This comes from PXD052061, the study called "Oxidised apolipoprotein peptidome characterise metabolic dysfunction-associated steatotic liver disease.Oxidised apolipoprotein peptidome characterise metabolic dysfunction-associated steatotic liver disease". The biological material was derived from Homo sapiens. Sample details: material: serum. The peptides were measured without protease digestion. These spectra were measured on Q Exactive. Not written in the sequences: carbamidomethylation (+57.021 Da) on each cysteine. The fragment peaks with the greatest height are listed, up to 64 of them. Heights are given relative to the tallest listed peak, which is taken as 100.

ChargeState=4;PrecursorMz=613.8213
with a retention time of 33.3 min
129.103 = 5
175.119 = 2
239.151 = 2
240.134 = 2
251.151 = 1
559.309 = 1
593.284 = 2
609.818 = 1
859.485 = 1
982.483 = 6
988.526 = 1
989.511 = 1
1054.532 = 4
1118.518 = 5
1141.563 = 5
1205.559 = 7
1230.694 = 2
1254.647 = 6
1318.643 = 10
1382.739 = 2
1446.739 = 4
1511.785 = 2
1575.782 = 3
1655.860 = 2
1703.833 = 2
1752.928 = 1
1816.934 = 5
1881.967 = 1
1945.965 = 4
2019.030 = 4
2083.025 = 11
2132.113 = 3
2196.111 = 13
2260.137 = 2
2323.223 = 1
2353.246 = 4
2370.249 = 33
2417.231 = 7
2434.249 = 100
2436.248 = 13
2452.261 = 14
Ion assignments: 175.12 y_1, 593.28 y_4, 1118.52 y_9, 1205.56 y_10, 1318.64 y_11, 1446.74 y_12, 1575.78 y_13, 1703.83 y_14, 1816.93 y_15, 1945.97 y_16, 2083.03 y_17, 2196.11 y_18, 1054.53 y_9-64, 1141.56 y_10-64, 1254.65 y_11-64, 1382.74 y_12-64, 1511.79 y_13-64, 1752.93 y_15-64, 1881.97 y_16-64, 2019.03 y_17-64, 2132.11 y_18-64, 239.15 b_2-18, 240.13 b_2-17, 859.49 b_7-18, 988.53 b_8-18, 989.51 b_8-17, 559.31 b_9-17^2+, 1230.69 b_10-17, 2260.14 b_19-18, 2452.26 precursor
Top candidate: QKLHELQEKLSPLGEEM[Oxidation]RDR [99%]
Modifications: oxidation on M17 | Chemical formula: C103H174N32O35S | Bonds covered: 12 of 19 | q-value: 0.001 | Protein: Apolipoprotein A-I (APOA1, P02647) | Species: Homo sapiens | Measured neutral mass: 2451.256 Da